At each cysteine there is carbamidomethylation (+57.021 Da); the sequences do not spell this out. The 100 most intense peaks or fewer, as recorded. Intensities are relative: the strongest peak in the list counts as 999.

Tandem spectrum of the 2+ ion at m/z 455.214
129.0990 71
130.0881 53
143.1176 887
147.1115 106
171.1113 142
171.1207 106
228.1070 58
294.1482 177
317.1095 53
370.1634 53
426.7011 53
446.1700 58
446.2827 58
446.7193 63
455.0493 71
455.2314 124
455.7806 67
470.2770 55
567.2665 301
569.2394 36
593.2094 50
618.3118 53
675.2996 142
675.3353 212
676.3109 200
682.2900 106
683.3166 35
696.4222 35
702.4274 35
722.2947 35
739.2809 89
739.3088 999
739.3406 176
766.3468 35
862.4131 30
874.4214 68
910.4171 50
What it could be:
1. GLGDCIM(+15.99)K | 99%
Modifications: oxidation on M7
Theoretical neutral mass: 908.4096 Da
Backbone bonds with an ion: 6 of 7
Protein match: ADP/ATP translocase (SLC25A31, G2HGB9)
Order taken from the database: C5-I6
Annotation: y6 (739.3088); a2 (143.1176); y4 (567.2665); y2 (294.1482); b2 (171.1113); y1 (147.1115); y5 (682.2900); internal-LGDC (446.1700); y1-NH3 (130.0881); y6^2 (370.1634); y7^2 (426.7011); y6-NH3 (722.2947)

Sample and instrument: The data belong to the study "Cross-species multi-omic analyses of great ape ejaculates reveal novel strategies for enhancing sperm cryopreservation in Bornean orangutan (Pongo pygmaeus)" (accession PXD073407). Organisms in this study: Pan troglodytes and Pongo pygmaeus. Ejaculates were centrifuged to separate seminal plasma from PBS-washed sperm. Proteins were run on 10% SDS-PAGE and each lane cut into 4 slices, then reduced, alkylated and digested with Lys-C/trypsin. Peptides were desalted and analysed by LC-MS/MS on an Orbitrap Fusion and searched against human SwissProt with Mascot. Experimental condition: material: sperm cells. For digestion, trypsin was used. Instrument of acquisition: Orbitrap Fusion.